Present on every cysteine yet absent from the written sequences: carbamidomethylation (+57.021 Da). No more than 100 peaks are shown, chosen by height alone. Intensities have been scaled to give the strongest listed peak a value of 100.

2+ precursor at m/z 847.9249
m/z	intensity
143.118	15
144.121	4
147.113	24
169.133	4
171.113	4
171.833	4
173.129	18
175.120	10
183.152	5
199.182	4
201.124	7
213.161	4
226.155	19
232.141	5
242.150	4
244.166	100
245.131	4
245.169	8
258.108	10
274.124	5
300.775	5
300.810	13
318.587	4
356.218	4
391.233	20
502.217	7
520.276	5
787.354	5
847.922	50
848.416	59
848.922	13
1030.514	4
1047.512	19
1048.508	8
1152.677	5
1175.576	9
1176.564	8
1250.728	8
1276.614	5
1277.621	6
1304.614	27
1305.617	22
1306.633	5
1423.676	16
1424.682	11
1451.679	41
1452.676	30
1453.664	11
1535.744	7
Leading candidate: SLEEGRDFIQEFPK
Estimated confidence: almost certain, 99%
Alternatives: none
Molecular formula: C76H115N19O25 | Mass error: +2.4 ppm | Share of listed intensity explained: 69% | Cleavages seen: 7 of 13 | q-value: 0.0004 | Neutral mass: 1693.835 Da | Order not fixed by the main ion series: S1-L2, E3-D7, F8-I9
Assigned peaks: 147.11: y1 | 244.17: y2 | 391.23: y3 | 520.28: y4 | 201.12: b2 | 787.35: b7 | 1047.51: b9 | 1175.58: b10 | 1304.61: b11 | 1451.68: b12 | 226.16: y2-H2O | 173.13: a2 | 1276.61: a11 | 1423.68: a12 | 847.92: precursor++ | 242.15: internal IQ | 245.13: internal FP | 258.11: internal QE | 245.17: y2 isotope | 1048.51: b9 isotope | 1277.62: a11 isotope | 1305.62: b11 isotope | 1424.68: a12 isotope | 1452.68: b12 isotope

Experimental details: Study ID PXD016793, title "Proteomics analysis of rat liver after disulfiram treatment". Derived from Rattus norvegicus. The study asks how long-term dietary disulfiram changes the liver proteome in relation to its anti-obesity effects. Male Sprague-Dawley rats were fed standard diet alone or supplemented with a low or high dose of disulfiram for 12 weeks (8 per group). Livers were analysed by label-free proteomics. Recorded for this sample: strain: Sprague-Dawley; material: liver; treatment: disulfiram; dose: 100 mg/kg body weight; medium: standard diet; time: 12 weeks. Enzyme used for proteolysis: trypsin. The spectra come from Q Exactive, and fragmentation was by HCD.